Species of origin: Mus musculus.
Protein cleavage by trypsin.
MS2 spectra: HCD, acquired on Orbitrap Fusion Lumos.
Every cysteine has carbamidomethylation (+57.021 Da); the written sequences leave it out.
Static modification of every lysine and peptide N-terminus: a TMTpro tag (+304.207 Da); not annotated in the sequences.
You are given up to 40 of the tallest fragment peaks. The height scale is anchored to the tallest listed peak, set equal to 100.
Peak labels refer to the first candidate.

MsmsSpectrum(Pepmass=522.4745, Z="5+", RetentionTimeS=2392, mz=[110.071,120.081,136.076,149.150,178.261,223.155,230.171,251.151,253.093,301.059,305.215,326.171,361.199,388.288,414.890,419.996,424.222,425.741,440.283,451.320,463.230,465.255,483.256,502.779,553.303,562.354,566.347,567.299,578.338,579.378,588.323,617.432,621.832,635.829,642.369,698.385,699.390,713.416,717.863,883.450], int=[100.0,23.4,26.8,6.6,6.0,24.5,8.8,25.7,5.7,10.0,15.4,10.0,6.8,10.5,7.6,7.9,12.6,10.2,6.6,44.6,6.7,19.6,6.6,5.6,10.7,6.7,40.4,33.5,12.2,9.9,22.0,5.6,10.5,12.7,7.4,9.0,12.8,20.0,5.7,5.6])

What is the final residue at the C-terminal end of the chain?
Lysine [K].

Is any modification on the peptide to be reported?
None to report.

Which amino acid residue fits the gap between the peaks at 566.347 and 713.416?
The match is phenylalanine (F): gap 147.069, residue mass 147.068.

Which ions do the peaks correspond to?
110.071: imm. H, 120.081: imm. F, 136.076: imm. Y, 253.093: DH internal, 305.215: tag ion, 326.171: PLD internal, 424.222: b8+++, 425.741: y4++, 451.320: y1, 463.230: PLDH internal, 483.256: y5++, 502.779: b6++, 566.347: y2, 567.299: b7++, 588.323: y7++, 635.829: b8++, 713.416: y3

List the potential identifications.
HLQTYGEHYPLDHFDK [99%]

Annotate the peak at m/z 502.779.
The signal at m/z 502.779 corresponds to b6++, namely the first 6 residues (HLQTYG), charge 2+.

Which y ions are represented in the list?
y1, y2, y3, y4, y5 and y7.

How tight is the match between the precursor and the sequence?
Expected m/z 522.4746; deviation -0.2 ppm.